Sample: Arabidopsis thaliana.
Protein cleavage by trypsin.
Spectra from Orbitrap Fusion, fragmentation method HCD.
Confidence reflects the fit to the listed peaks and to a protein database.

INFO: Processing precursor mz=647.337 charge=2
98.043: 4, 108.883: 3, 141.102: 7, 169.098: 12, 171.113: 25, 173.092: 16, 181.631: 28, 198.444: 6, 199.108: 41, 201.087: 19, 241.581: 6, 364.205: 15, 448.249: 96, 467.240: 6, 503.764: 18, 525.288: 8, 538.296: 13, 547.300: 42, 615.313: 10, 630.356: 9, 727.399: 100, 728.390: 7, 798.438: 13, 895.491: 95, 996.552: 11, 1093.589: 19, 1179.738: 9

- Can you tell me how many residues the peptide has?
  Its length is 12 residues.

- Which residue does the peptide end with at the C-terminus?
  Lysine, symbol K.

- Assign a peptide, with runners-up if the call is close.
    AEPTPAPPKEEK (prob. 0.99)

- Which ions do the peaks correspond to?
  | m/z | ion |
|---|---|
| 727.399 | y6 |
| 364.205 | y6(2+) |
| 798.438 | y7 |
| 895.491 | y8 |
| 448.249 | y8(2+) |
| 1093.589 | y10 |
| 547.300 | y10(2+) |
| 201.087 | b2 |
| 538.296 | y10-H2O(2+) |
| 173.092 | a2 |
| 141.102 | internal-PA-CO |
| 169.098 | internal-PA |
| 171.113 | internal-PT-CO |
| 199.108 | internal-PT |

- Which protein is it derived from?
  Dihydrolipoyllysine-residue acetyltransferase component 3 of pyruvate dehydrogenase complex, mitochondrial (At1g54220, Q5M729), residues 212 to 223 (shared; other genes: 1).

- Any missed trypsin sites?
  Number missed: 1, directly after K9.

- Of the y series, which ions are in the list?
  y6, y7, y8 and y10.